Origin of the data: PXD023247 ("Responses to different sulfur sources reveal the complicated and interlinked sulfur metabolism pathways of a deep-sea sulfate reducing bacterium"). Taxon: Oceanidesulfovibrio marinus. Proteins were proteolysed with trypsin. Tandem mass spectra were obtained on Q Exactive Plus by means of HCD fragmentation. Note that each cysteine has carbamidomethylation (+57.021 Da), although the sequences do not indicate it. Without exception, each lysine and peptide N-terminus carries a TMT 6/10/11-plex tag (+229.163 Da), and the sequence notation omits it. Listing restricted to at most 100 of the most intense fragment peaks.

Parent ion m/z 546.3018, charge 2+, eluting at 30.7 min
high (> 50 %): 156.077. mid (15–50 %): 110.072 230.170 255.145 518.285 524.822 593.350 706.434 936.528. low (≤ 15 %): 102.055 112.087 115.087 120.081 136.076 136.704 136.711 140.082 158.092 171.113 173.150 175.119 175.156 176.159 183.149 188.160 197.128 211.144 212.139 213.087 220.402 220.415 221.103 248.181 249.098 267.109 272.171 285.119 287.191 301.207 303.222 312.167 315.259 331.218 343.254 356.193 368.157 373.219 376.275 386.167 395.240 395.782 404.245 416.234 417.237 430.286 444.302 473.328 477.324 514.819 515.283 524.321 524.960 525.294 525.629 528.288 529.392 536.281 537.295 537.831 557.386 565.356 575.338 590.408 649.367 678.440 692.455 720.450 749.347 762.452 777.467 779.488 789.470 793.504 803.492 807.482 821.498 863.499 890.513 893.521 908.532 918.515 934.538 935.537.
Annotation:
156.077 → y1
285.119 → y2
386.167 → y3
749.347 → y6
343.254 → b1
430.286 → b2
593.350 → b3
706.434 → b4
807.482 → b5
936.528 → b6
267.109 → y2-H2O
368.157 → y3-H2O
575.338 → b3-H2O
789.470 → b5-H2O
918.515 → b6-H2O
315.259 → a1
565.356 → a3
678.440 → a4
779.488 → a5
908.532 → a6
537.295 → parent-H2O^2
102.055 → immonium E
110.072 → immonium H
136.076 → immonium Y
230.170 → intact tag
Candidate: ISYLTEH - very high
Mods: only the fixed ones
Elemental formula: C47[13C]4H79N10[15N]O15
Precursor error: +2.6 ppm
Intensity explained: 50%
Cleavages seen: 6 of 6
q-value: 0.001
Termini: one end was not made by the enzyme
Order not fixed by the main ion series: none